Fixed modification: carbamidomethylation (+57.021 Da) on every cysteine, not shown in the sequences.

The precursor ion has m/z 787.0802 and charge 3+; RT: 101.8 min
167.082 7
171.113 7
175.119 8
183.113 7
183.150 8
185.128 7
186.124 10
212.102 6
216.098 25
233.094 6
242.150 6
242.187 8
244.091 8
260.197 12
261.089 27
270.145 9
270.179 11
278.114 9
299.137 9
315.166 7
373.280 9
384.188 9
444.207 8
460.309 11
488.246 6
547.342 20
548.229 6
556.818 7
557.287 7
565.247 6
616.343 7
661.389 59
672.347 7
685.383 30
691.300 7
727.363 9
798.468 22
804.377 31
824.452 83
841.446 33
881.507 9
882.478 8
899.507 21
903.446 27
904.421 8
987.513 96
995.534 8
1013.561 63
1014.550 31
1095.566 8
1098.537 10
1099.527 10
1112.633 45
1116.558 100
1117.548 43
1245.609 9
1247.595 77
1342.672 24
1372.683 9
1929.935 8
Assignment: LKVTNEITNVMEYYNSSLIK
ID confidence: firm, 99%
Mods: none
Theoretical neutral mass: 2358.2141 Da
Protein's organism: Streptococcus mutans
Stretches of unproven order: L1-K2, V3-E6, I19-K20
Labelled peaks:
y9: 1116.558
y8: 987.513
y7: 824.452
y10: 1247.595
b9: 1013.561
y6: 661.389
b10: 1112.633
b6: 685.383
int ME: 261.089
int TN: 216.098
b7: 798.468
b8: 899.507
y5: 547.342
y2: 260.197
y4: 460.309
y9-NH3: 1099.527
y9-H2O: 1098.537
int YN: 278.114
b8-H2O: 881.507
y3: 373.280
b8-NH3: 882.478
b9-H2O: 995.534
b2: 242.187
int VTNE: 444.207
int NE: 244.091
b10^2: 556.818
int VTN: 315.166
int ME-CO: 233.094

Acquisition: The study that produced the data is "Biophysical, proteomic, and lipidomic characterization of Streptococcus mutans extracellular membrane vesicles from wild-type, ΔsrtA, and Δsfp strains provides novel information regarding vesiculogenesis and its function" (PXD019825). The origin of the sample is Streptococcus mutans serotype C. Sample details: material: cytoplasmic membrane; medium: Terleckyj defined medium; genotype: srtA deletion. The enzyme used for digestion was trypsin. Run on Q Exactive HF.